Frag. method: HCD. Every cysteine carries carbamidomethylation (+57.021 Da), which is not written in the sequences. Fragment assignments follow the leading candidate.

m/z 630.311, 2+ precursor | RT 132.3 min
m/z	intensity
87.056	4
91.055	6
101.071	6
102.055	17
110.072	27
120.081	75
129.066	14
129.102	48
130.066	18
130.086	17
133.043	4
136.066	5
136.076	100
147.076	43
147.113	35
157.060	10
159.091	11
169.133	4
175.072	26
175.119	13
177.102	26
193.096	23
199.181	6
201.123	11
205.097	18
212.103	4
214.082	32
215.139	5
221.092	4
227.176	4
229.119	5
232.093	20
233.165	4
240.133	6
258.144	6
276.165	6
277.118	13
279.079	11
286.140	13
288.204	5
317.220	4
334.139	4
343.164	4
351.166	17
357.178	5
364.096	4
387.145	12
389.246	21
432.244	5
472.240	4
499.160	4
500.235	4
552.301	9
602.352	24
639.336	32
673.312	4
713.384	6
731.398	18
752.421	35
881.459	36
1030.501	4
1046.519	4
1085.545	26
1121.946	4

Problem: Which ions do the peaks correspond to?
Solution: 136.076 = imm. Y, 120.081 = imm. F, 129.102 = y1-H2O, 147.076 = a2, 881.459 = y7, 752.421 = y6, 147.113 = y1, 214.082 = b3-H2O, 639.336 = y5, 175.072 = b2, 177.102 = int(GF-CO), 1085.545 = y9, 232.093 = b3, 205.097 = int(GF), 130.086 = y1-NH3, 102.055 = imm. E, 277.118 = int(FE), 201.123 = int(LS), 157.060 = b2-H2O, 552.301 = y4, 258.144 = y2-H2O, 334.139 = int(GFE)

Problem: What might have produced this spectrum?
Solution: SSGFELSYLEK
Estimated probability: 99%
Not ruled out: -

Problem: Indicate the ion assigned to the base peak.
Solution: The identity of the m/z 136.076 peak is imm. Y: the immonium ion of tyrosine.

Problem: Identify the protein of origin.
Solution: FH1/FH2 domain-containing protein 1 (FHOD1, Q9Y613), residues 836 to 846.

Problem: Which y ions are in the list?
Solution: y1, y4, y5, y6, y7 and y9.